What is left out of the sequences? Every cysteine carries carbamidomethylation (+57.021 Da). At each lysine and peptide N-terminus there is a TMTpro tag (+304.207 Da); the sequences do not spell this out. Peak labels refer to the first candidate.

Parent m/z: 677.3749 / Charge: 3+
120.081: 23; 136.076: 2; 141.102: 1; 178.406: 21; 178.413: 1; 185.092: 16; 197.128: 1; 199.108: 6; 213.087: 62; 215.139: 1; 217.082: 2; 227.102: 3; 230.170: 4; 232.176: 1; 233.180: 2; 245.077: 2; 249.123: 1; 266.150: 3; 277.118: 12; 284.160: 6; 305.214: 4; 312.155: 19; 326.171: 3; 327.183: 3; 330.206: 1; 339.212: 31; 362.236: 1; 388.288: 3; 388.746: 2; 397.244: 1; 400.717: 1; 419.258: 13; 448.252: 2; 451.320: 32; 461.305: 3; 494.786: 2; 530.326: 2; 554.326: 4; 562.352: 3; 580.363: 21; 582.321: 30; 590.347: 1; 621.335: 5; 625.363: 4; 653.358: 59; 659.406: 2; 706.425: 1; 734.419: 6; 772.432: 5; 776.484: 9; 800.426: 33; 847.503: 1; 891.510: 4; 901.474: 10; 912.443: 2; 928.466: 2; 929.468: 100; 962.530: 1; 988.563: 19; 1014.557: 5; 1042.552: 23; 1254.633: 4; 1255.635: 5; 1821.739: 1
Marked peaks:
y1 +K 451.32
y2 +E 580.36
y3++ +P 339.21
y4 +V 776.48
y4++ 388.75
y5 +D 891.51
y6 +P 988.56
y6++ 494.79
b1 +N 419.26
b2 +Y 582.32
b3 +A 653.36
b4 +F 800.43
b5 +E 929.47
b6 +I 1042.55
b8 +PD 1254.63
y2-H2O 562.35
y3-H2O 659.41
y3-H2O++ 330.21
b5-NH3 912.44
a2 554.33
a3 625.36
a4 772.43
a5 901.47
a6 1014.56
internal PD-CO 185.09
internal VP 197.13
internal PE-CO 199.11
internal PD 213.09
internal PE 227.10
internal FE-CO 249.12
internal FE 277.12
internal PDV 312.16
internal IPD 326.17
F immonium 120.08
Y immonium 136.08
intact tag 305.21
b8 M+1 1255.64
Match: NYAFEIPDVPEK
Confidence in the match: near certain
Modified residues: only the fixed ones
Formula: C82[13C]14H146N16[15N]4O27
Error: +0.6 ppm
Bond coverage: 11 of 11
Protein match: DNA polymerase alpha catalytic subunit (POLA1, P09884)
Protein positions: 438-449
Protein's organism: Homo sapiens
Order taken from the database: none

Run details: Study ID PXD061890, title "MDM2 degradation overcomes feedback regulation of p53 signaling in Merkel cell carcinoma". The sample under study is from Homo sapiens. Protease: trypsin. Setup: Orbitrap Fusion Lumos, HCD.